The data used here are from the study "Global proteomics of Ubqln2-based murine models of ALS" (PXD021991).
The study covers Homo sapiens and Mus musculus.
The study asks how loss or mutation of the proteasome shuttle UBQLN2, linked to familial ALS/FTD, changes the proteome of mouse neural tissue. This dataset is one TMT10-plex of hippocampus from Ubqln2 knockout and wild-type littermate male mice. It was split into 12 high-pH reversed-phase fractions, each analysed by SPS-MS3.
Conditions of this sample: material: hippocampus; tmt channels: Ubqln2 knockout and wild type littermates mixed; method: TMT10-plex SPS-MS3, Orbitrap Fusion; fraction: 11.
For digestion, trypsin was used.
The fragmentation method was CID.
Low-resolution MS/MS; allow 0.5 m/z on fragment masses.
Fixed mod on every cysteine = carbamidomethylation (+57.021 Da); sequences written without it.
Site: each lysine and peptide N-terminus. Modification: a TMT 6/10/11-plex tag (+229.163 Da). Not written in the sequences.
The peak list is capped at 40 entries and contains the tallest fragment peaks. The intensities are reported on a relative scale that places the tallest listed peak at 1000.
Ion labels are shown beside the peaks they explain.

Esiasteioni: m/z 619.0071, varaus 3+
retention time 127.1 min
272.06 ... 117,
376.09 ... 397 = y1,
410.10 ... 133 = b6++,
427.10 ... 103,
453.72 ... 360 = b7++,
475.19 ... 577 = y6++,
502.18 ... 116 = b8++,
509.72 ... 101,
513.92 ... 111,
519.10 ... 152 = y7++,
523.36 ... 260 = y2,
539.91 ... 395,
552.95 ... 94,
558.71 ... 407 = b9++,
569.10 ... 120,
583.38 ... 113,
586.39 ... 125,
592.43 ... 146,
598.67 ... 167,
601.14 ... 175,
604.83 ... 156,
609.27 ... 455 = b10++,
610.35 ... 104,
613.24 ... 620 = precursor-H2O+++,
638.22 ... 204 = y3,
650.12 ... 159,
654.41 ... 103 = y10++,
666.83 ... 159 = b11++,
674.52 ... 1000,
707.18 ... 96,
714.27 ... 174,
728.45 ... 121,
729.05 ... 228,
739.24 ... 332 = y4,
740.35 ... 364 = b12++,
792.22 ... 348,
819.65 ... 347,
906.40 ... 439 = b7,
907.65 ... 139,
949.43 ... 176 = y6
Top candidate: TCGSALSPITDFK
Assignment confidence: very strong, 99%
Other possibilities: nothing close
PTMs: only the fixed ones; Calculated monoisotopic mass: 1853.9963 Da; Bond coverage: 8 of 12; Neutral mass: 1853.999 Da; Peptide ends: one end was not made by the enzyme